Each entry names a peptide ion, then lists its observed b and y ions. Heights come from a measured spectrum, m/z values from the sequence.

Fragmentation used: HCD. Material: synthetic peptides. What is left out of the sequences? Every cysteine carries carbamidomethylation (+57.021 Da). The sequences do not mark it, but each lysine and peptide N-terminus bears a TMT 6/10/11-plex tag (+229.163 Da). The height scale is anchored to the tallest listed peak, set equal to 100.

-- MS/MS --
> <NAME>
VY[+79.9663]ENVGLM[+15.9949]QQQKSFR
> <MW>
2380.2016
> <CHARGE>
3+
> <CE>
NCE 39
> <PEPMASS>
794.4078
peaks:
m/z 175.119 (I=100) (y1)
m/z 322.187 (I=30) (y2)
m/z 329.239 (I=99) (b1)
m/z 383.742 (I=13) (y4 2+)
m/z 409.219 (I=39) (y3)
m/z 447.772 (I=10) (y5 2+)
m/z 511.801 (I=14) (y6 2+)
m/z 572.268 (I=31) (b2)
m/z 575.830 (I=27) (y7 2+)
m/z 649.348 (I=4) (y8 2+)
m/z 701.311 (I=24) (b3)
m/z 705.890 (I=2) (y9 2+)
m/z 734.401 (I=8) (y10 2+)
m/z 766.477 (I=10) (y4)
m/z 815.354 (I=61) (b4)
m/z 840.956 (I=2) (y12 2+)
m/z 894.536 (I=9) (y5)
m/z 914.422 (I=24) (b5)
m/z 971.444 (I=45) (b6)
m/z 987.002 (I=4) (b12 2+)
m/z 1022.594 (I=10) (y6)
m/z 1084.528 (I=14) (b7)
m/z 1104.052 (I=2) (b14 2+)
m/z 1150.653 (I=8) (y7)

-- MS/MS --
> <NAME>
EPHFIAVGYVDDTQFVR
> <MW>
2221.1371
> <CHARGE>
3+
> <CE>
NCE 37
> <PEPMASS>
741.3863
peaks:
m/z 175.119 (I=11) (y1)
m/z 274.187 (I=2) (y2)
m/z 297.166 (I=100) (b3 2+)
m/z 359.213 (I=18) (b1)
m/z 370.700 (I=84) (b4 2+)
m/z 421.256 (I=3) (y3)
m/z 427.242 (I=32) (b5 2+)
m/z 456.266 (I=11) (b2)
m/z 462.761 (I=31) (b6 2+)
m/z 512.295 (I=2) (b7 2+)
m/z 540.806 (I=5) (b8 2+)
m/z 549.314 (I=3) (y4)
m/z 593.324 (I=58) (b3)
m/z 650.362 (I=23) (y5)
m/z 740.393 (I=10) (b4)
m/z 765.389 (I=15) (y6)
m/z 853.477 (I=4) (b5)
m/z 880.416 (I=13) (y7)
m/z 924.514 (I=2) (b6)
m/z 979.484 (I=9) (y8)
m/z 1080.604 (I=1) (b8)
m/z 1142.548 (I=5) (y9)
m/z 1199.569 (I=18) (y10)
m/z 1298.638 (I=5) (y11)
m/z 1369.675 (I=5) (y12)
m/z 1482.759 (I=1) (y13)

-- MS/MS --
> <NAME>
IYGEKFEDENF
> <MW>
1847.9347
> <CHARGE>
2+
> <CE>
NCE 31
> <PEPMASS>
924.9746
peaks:
m/z 280.129 (I=2) (y2)
m/z 343.254 (I=29) (b1)
m/z 506.318 (I=13) (b2)
m/z 525.323 (I=10) (b5 2+)
m/z 563.339 (I=4) (b3)
m/z 598.858 (I=8) (b6 2+)
m/z 663.379 (I=20) (b7 2+)
m/z 692.382 (I=12) (b4)
m/z 720.892 (I=100) (b8 2+)
m/z 785.414 (I=28) (b9 2+)
m/z 842.435 (I=32) (b10 2+)
m/z 1157.568 (I=8) (y7)
m/z 1325.751 (I=1) (b7)
m/z 1343.632 (I=13) (y9)
m/z 1440.777 (I=2) (b8)
m/z 1506.695 (I=20) (y10)

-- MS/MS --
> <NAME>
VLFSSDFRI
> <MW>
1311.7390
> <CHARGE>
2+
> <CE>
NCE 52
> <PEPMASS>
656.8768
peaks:
m/z 132.102 (I=3) (y1)
m/z 288.203 (I=12) (y2)
m/z 329.239 (I=100) (b1)
m/z 435.271 (I=45) (y3)
m/z 442.323 (I=73) (b2)
m/z 589.391 (I=24) (b3)
m/z 676.423 (I=10) (b4)
m/z 763.455 (I=2) (b5)
m/z 871.431 (I=6) (y7)
m/z 878.482 (I=10) (b6)

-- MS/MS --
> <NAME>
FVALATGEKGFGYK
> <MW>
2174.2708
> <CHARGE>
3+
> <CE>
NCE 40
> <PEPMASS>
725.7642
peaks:
m/z 376.276 (I=42) (y1)
m/z 377.239 (I=100) (b1)
m/z 476.307 (I=57) (b2)
m/z 539.339 (I=10) (y2)
m/z 547.344 (I=65) (b3)
m/z 579.358 (I=13) (y6 2+)
m/z 596.361 (I=23) (y3)
m/z 643.879 (I=1) (y7 2+)
m/z 660.428 (I=30) (b4)
m/z 672.390 (I=7) (y8 2+)
m/z 688.421 (I=5) (b9 2+)
m/z 716.932 (I=2) (b10 2+)
m/z 722.914 (I=7) (y9 2+)
m/z 731.465 (I=19) (b5)
m/z 743.429 (I=10) (y4)
m/z 758.432 (I=7) (y10 2+)
m/z 790.466 (I=2) (b11 2+)
m/z 800.450 (I=20) (y5)
m/z 814.974 (I=4) (y11 2+)
m/z 832.513 (I=7) (b6)
m/z 850.493 (I=7) (y12 2+)
m/z 889.534 (I=3) (b7)
m/z 900.027 (I=2) (y13 2+)
m/z 1018.577 (I=4) (b8)
m/z 1157.708 (I=2) (y6)

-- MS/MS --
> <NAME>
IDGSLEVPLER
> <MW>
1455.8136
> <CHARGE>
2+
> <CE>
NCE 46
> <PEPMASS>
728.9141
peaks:
m/z 175.119 (I=100) (y1)
m/z 304.162 (I=11) (y2)
m/z 343.254 (I=25) (b1)
m/z 417.246 (I=3) (y3)
m/z 458.281 (I=48) (b2)
m/z 514.298 (I=39) (y4)
m/z 515.303 (I=26) (b3)
m/z 602.335 (I=63) (b4)
m/z 613.367 (I=31) (y5)
m/z 715.419 (I=38) (b5)
m/z 742.409 (I=3) (y6)
m/z 844.461 (I=60) (b6)
m/z 855.493 (I=3) (y7)
m/z 942.525 (I=2) (y8)
m/z 943.530 (I=8) (b7)
m/z 999.547 (I=24) (y9)
m/z 1114.574 (I=5) (y10)
m/z 1282.709 (I=2) (b10)

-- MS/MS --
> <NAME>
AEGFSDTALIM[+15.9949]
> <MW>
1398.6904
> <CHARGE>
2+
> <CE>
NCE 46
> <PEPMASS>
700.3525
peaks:
m/z 166.053 (I=100) (y1)
m/z 279.137 (I=26) (y2)
m/z 301.207 (I=28) (b1)
m/z 430.250 (I=36) (b2)
m/z 487.271 (I=52) (b3)
m/z 634.340 (I=53) (b4)
m/z 721.372 (I=23) (b5)
m/z 836.399 (I=82) (b6)
m/z 937.446 (I=21) (b7)
m/z 1008.484 (I=8) (b8)

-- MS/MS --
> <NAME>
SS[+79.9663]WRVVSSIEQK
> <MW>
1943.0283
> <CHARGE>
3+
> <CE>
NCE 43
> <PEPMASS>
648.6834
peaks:
m/z 317.202 (I=29) (b1)
m/z 376.276 (I=100) (y1)
m/z 413.694 (I=44) (b4 2+)
m/z 463.228 (I=6) (b5 2+)
m/z 484.201 (I=6) (b2)
m/z 504.334 (I=72) (y2)
m/z 633.377 (I=71) (y3)
m/z 637.885 (I=8) (y9 2+)
m/z 730.925 (I=27) (y10 2+)
m/z 746.461 (I=18) (y4)
m/z 833.493 (I=22) (y5)
m/z 920.525 (I=28) (y6)
m/z 1019.593 (I=15) (y7)
m/z 1024.518 (I=11) (b6)
m/z 1118.662 (I=11) (y8)

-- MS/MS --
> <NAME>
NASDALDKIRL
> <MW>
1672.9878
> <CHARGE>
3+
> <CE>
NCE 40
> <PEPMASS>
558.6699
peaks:
m/z 132.102 (I=6) (y1)
m/z 288.203 (I=9) (y2)
m/z 344.213 (I=28) (b1)
m/z 379.776 (I=52) (y4 2+)
m/z 401.287 (I=7) (y3)
m/z 415.250 (I=17) (b2)
m/z 437.290 (I=7) (y5 2+)
m/z 493.832 (I=2) (y6 2+)
m/z 502.282 (I=11) (b3)
m/z 529.350 (I=63) (y7 2+)
m/z 586.864 (I=3) (y8 2+)
m/z 617.309 (I=100) (b4)
m/z 630.380 (I=5) (y9 2+)
m/z 637.361 (I=24) (b8 2+)
m/z 665.898 (I=11) (y10 2+)
m/z 688.346 (I=38) (b5)
m/z 693.903 (I=13) (b9 2+)
m/z 801.430 (I=6) (b6)
m/z 873.572 (I=5) (y5)
m/z 916.457 (I=21) (b7)
m/z 986.656 (I=2) (y6)

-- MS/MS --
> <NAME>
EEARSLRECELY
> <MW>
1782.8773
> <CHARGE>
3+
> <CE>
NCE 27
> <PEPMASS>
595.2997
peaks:
m/z 182.081 (I=10) (y1)
m/z 295.165 (I=3) (y2)
m/z 358.200 (I=6) (b4 2+)
m/z 359.213 (I=4) (b1)
m/z 401.716 (I=1) (b5 2+)
m/z 488.255 (I=44) (b2)
m/z 536.309 (I=2) (b7 2+)
m/z 559.292 (I=1) (b3)
m/z 584.238 (I=1) (y4)
m/z 600.830 (I=5) (b8 2+)
m/z 648.822 (I=100) (y10 2+)
m/z 713.343 (I=3) (y11 2+)
m/z 745.367 (I=4) (b10 2+)
m/z 801.909 (I=3) (b11 2+)
m/z 802.426 (I=3) (b5)
m/z 982.466 (I=1) (y7)
m/z 1069.498 (I=4) (y8)